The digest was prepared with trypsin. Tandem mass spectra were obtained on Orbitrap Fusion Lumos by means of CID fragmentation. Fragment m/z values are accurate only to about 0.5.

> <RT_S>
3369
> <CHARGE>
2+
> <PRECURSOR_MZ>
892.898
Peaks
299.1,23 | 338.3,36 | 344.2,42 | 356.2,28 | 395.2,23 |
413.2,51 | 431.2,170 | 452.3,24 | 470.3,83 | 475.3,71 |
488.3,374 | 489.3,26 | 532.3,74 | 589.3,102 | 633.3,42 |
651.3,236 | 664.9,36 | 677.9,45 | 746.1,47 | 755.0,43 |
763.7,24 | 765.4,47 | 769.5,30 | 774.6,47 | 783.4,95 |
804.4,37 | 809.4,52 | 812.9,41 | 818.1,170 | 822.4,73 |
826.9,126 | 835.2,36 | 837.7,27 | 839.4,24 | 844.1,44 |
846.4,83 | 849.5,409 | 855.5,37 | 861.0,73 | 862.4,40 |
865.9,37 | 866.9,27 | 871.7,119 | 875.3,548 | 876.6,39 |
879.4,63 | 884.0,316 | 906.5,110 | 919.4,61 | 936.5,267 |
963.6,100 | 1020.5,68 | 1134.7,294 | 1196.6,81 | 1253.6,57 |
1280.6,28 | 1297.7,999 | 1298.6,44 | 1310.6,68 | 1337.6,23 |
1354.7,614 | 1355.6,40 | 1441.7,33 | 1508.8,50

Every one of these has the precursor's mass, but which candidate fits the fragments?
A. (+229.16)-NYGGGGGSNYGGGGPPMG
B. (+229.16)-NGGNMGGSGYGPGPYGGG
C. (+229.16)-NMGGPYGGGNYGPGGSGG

C

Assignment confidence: firm
Ions assigned: 431.2 -> y6, 488.3 -> y7, 651.3 -> y8, 765.4 -> y9, 822.4 -> y10, 879.4 -> y11, 936.5 -> y12, 1196.6 -> y14, 1253.6 -> y15, 1310.6 -> y16, 1441.7 -> y17, 344.2 -> b1, 475.3 -> b2, 532.3 -> b3, 589.3 -> b4, 849.5 -> b6, 906.5 -> b7, 963.6 -> b8, 1020.5 -> b9, 1134.7 -> b10, 1297.7 -> b11, 1354.7 -> b12, 1508.8 -> b14, 413.2 -> y6-18, 470.3 -> y7-18, 633.3 -> y8-18, 804.4 -> y10-18, 862.4 -> y11-17, 919.4 -> y12-17, 1280.6 -> b11-17, 1337.6 -> b12-17, 884.0 -> prec-18^2, 489.3 -> y7 M+1, 1298.6 -> b11 M+1, 1355.6 -> b12 M+1